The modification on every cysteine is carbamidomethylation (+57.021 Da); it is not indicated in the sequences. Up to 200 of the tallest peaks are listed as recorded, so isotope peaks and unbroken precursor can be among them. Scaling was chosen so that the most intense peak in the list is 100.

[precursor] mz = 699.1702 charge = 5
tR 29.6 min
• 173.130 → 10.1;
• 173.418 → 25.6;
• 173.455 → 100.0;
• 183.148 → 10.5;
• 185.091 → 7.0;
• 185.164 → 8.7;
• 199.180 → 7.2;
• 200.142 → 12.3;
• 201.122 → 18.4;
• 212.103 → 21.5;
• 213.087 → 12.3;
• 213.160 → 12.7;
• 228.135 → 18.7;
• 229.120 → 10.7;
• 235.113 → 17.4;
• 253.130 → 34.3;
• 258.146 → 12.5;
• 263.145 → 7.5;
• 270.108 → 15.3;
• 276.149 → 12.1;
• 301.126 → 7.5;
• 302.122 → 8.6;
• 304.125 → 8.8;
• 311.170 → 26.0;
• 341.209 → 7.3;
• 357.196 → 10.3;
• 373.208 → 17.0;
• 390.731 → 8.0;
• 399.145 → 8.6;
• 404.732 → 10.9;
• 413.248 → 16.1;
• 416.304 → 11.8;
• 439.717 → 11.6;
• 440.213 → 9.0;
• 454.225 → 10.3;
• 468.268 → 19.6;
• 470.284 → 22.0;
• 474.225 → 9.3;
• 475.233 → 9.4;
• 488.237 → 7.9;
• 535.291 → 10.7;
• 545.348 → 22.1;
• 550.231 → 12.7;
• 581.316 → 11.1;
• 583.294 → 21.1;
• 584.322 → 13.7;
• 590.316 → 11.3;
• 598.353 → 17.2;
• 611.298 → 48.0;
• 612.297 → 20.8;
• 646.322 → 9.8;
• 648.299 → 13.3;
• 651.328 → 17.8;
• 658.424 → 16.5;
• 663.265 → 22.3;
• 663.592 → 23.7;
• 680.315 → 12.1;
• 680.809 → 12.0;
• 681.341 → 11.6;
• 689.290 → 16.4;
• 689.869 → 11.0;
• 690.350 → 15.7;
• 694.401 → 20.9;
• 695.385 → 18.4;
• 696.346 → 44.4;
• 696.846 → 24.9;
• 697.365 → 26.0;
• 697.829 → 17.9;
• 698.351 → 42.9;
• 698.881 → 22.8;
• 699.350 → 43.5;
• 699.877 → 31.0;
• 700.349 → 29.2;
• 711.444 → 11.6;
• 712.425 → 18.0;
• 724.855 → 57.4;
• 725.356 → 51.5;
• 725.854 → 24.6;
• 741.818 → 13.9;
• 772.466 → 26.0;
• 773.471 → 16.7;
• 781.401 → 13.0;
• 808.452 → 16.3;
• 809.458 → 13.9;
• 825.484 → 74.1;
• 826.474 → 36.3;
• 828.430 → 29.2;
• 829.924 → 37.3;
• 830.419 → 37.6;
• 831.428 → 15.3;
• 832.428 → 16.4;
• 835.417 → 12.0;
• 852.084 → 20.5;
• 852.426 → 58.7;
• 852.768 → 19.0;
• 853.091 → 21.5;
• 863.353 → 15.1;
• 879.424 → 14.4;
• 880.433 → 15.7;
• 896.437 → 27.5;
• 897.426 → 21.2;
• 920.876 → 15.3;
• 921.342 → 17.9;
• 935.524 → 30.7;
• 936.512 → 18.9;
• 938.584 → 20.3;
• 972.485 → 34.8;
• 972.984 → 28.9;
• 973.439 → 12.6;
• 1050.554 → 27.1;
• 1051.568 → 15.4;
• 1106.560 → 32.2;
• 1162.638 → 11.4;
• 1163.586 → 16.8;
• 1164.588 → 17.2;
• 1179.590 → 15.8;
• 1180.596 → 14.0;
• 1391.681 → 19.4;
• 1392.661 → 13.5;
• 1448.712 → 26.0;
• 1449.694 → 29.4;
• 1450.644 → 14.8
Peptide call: IKDIQLNIPNVYHPSTPIGPDEDYNLEIRK
How sure: 99%
Elemental formula: C157H247N41O49
Theoretical neutral mass: 3490.8096 Da
Precursor error: +1.4 ppm
Bond coverage: 17 of 29
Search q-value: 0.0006
Stretches of unproven order: I1-Q5, P9-H13, P14-S15, P20-D21, I28-K30
Annotation: 200.14 (y3-NH3++) | 270.11 (int. GPD) | 311.17 (int. PNV) | 404.73 (b7-NH3++) | 413.25 (b7++) | 416.30 (y3) | 468.27 (y7++) | 545.35 (y4) | 590.32 (y9++) | 598.35 (b5) | 611.30 (int. PNVYH) | 612.30 (int. PNVYH M+1) | 658.42 (y5) | 694.40 (b6-NH3) | 696.35 (y11++) | 696.85 (y11++ M+1) | 711.44 (b6) | 724.86 (y12++) | 725.36 (y12++ M+1) | 725.85 (y12++ M+2) | 772.47 (y6) | 773.47 (y6 M+1) | 781.40 (y13++) | 808.45 (b7-NH3) | 809.46 (b7-NH3 M+1) | 825.48 (b7) | 829.92 (y14++) | 830.42 (y14++ M+1) | 852.08 (y22+++) | 853.09 (b23+++) | 880.43 (y15++) | 935.52 (y7) | 938.58 (b8) | 972.49 (y17++) | 972.98 (y17++ M+1) | 1050.55 (y8) | 1163.59 (y20-NH3++) | 1179.59 (y9) | 1180.60 (y9 M+1) | 1391.68 (y11) | 1448.71 (y12)

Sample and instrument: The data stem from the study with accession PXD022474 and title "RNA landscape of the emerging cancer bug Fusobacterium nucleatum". Sampled organism(s): Fusobacterium nucleatum subsp. nucleatum ATCC 23726. Experimental condition: strain: ATCC 23726. Peptides were generated by digestion with trypsin. Data were collected with HCD fragmentation on Orbitrap Fusion.